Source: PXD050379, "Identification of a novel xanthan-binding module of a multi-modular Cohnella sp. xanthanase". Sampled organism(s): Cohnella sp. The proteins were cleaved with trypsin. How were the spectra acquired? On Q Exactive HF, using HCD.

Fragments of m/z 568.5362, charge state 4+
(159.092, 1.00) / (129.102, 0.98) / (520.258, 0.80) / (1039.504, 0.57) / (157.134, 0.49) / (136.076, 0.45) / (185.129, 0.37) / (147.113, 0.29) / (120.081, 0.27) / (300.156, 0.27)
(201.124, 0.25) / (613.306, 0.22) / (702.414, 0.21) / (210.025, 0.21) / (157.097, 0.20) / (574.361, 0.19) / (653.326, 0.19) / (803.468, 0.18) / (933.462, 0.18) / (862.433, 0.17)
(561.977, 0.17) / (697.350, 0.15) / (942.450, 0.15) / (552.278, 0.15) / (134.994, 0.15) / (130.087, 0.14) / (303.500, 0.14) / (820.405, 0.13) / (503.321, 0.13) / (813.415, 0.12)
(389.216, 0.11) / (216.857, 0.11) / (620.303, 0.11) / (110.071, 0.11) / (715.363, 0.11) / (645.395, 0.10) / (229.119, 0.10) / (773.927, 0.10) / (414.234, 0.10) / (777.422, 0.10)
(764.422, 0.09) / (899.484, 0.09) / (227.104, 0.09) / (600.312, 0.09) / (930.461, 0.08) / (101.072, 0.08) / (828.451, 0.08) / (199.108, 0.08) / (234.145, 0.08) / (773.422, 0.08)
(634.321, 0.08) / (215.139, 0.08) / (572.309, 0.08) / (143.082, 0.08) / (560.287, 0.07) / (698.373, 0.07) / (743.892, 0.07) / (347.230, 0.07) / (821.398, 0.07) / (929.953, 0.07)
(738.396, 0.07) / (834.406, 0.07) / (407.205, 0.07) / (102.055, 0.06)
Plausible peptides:
- LADLGYKDGLWPEDEHVSVK 0.99
Modified residues: none; Elemental formula: C103H155N25O33; Theoretical neutral mass: 2270.1219 Da; Share of listed intensity explained: 61%; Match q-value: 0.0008; From protein: Carbamoyl phosphate synthase large chain (carB, A0ABT6TIZ2)
Ion assignments: 147.113 -> y1, 698.373 -> y6, 813.415 -> y7, 407.205 -> y7 2+, 942.450 -> y8, 1039.504 -> y9, 520.258 -> y9 2+, 613.306 -> y10 2+, 929.953 -> y16 2+, 620.303 -> y16 3+, 185.129 -> b2, 300.156 -> b3, 933.462 -> b9, 129.102 -> y1-H2O, 130.087 -> y1-NH3, 157.134 -> a2, 199.108 -> PE-CO internal, 201.124 -> DL-CO internal, 227.104 -> PE internal, 229.119 -> DL internal, 414.234 -> KDGL internal, 102.055 -> imm. E, 110.071 -> imm. H, 136.076 -> imm. Y, 159.092 -> imm. W, 930.461 -> y16 2+ iso1